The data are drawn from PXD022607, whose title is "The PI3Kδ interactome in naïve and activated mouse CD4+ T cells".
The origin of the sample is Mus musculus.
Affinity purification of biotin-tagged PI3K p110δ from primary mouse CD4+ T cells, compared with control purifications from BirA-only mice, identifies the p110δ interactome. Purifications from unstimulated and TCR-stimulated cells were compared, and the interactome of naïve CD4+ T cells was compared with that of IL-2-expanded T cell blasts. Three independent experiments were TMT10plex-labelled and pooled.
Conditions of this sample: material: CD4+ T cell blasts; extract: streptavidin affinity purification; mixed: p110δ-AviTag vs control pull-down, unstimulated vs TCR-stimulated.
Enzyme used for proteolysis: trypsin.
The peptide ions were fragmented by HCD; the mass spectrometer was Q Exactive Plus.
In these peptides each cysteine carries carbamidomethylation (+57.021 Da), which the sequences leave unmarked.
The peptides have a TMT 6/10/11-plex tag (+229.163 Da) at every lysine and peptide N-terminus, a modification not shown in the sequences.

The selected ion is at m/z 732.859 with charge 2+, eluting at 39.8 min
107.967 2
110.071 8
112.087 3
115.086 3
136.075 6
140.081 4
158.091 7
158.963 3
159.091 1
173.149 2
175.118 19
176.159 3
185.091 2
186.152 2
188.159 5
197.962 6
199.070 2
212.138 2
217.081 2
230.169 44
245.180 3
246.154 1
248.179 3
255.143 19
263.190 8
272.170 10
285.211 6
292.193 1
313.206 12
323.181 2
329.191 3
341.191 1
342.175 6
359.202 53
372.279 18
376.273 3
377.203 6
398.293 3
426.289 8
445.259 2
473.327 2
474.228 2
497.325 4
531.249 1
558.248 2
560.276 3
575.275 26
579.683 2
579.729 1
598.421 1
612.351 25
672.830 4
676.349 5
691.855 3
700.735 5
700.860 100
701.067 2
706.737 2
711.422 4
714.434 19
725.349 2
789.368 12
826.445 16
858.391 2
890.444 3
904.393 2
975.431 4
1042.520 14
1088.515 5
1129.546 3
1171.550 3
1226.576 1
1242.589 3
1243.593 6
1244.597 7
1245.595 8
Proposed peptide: M[Oxidation]IADVDTDSPR - 0.99
Modified residues: oxidation on M1
Matched intensity: 67%
From protein: Apoptosis regulator BAX (Bax, Q07813)
Location: 79-89
Species: Mus musculus
Neutral mass: 1463.703 Da
Order not fixed by the main ion series: V5-D6
Assignments: imm R-NH3 (112.087) | y1-NH3 (158.091) | y1 (175.118) | intact tag (230.169) | y2-NH3 (255.143) | y2 (272.170) | y3-H2O (341.191) | y3-NH3 (342.175) | y3 (359.202) | b1 (377.203) | b2-CH4SO (426.289) | y4 (474.228) | b3-CH4SO (497.325) | y5-NH3 (558.248) | y5 (575.275) | b4-CH4SO (612.351) | b4 (676.349) | p-CH4SO^2 (700.860) | b5-CH4SO (711.422) | y7 (789.368) | b6-CH4SO (826.445) | b6 (890.444) | y8 (904.393) | y9 (975.431) | b8-CH4SO (1042.520) | y10 (1088.515) | b9-CH4SO (1129.546)